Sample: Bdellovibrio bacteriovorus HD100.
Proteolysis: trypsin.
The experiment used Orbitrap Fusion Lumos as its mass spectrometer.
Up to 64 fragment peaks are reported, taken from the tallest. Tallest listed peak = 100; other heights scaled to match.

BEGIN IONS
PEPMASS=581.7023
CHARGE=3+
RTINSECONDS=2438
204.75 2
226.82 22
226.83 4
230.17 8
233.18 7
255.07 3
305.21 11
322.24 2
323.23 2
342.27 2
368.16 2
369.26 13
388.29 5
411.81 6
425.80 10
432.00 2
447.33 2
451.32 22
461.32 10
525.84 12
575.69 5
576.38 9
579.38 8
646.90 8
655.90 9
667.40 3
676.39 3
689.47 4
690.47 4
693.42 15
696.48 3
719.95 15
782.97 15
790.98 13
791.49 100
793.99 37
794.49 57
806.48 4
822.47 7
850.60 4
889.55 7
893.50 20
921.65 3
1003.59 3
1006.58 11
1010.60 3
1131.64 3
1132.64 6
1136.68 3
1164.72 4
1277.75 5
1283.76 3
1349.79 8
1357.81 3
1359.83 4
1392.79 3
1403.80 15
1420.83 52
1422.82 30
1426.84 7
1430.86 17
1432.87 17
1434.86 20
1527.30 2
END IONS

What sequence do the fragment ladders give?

Given a precursor m/z of 581.7023 and a charge of 3+, the neutral mass equals 1742.085 Da.

y ions: C-terminus first, starting mass water plus a proton (19.018):
y1 451.32: +432.30 = K(+304.21)
y2 579.38: +128.06 = Q
y3 693.42: +114.04 = N
y4 822.47: +129.05 = E
y5 893.50: +71.03 = A
y6 1006.58: +113.08 = L/I
From: last y ion; to: whole peptide (MH+); difference: 736.51 = K(+304.21) with the terminal +304.21

b ions: N-terminus first, starting mass one proton (1.007):
b2 850.60: +849.59 = maybe K(+304.21) + L/I, after taking off the terminal +304.21; order not shown
b3 921.65: +71.05 = A
b5 1164.72: +243.07 = maybe D + Q, or E + N; order not shown
From: last b ion; to: whole peptide (MH+ - H2O); difference: 560.36 = maybe K(+304.21) + Q; order not shown

This spectrum was matched to (+304.21)-K(+304.21)IAENQK(+304.21), which has a computed mass of 1742.087 Da. The steps do not tell L from I, so the letters chosen there are not shown by the ladders.

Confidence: 0.99
Peaks accounted for: 305.21 tag ion, 369.26 b1(2+), 425.80 b2(2+), 451.32 y1, 461.32 b3(2+), 525.84 b4(2+), 575.69 prec-18(3+), 579.38 y2, 646.90 b6(2+), 676.39 y3-17, 693.42 y3, 822.47 y4, 850.60 b2, 893.50 y5, 921.65 b3, 1006.58 y6, 1164.72 b5